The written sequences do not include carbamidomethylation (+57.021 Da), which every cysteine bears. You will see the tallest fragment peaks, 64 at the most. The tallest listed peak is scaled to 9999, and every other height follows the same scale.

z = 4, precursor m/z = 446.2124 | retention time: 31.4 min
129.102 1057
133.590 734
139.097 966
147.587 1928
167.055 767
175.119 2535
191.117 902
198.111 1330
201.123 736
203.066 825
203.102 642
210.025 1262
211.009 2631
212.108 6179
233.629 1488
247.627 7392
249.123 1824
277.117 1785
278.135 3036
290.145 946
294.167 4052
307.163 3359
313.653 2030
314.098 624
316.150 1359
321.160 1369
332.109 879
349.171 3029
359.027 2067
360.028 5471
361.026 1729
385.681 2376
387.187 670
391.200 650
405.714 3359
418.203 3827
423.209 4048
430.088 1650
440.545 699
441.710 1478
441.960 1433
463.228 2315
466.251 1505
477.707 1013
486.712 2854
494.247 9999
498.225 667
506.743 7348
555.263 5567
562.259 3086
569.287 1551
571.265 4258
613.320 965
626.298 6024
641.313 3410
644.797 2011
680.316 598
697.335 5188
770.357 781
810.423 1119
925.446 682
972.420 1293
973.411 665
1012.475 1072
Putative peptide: RHEAFESDLAAHQDR (99%)
Modifications: none; Monoisotopic mass: 1780.8241 Da; Mass error: -2.0 ppm; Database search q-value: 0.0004; Neutral mass: 1780.820 Da; Residues whose order the peaks leave open: R1-H2
Explained peaks: b2²⁺ = 147.587; y1 = 175.119; internal-SD = 203.066; b3-H2O²⁺ = 203.102; b3²⁺ = 212.108; b4²⁺ = 247.627; internal-FE-CO = 249.123; internal-FE = 277.117; y4²⁺ = 278.135; y2 = 290.145; b2 = 294.167; y5²⁺ = 313.653; internal-ESD-H2O = 314.098; internal-SDL = 316.150; b5²⁺ = 321.160; internal-ESD = 332.109; y6²⁺ = 349.171; b6²⁺ = 385.681; internal-SDLA = 387.187; y7²⁺ = 405.714; y3 = 418.203; b3 = 423.209; parent-H2O⁴⁺ = 441.710; parent-NH3⁴⁺ = 441.960; y8²⁺ = 463.228; a4 = 466.251; b8-H2O²⁺ = 477.707; b8²⁺ = 486.712; b4 = 494.247; y9-NH3²⁺ = 498.225; y9²⁺ = 506.743; y4 = 555.263; y10-H2O²⁺ = 562.259; y10²⁺ = 571.265; a5 = 613.320; y5 = 626.298; b5 = 641.313; y11²⁺ = 644.797; y12²⁺ = 680.316; y6 = 697.335; b6 = 770.357; y7 = 810.423; y8 = 925.446; b8 = 972.420; y9 = 1012.475

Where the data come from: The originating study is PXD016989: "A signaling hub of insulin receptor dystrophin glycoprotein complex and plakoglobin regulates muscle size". The sample is from Mus musculus. Sample conditions: extract: anion exchange (Resource Q) protein complex fraction, SDS-PAGE lane in-gel digest. The digesting enzyme was trypsin. Which instrument and fragmentation? Q Exactive and HCD.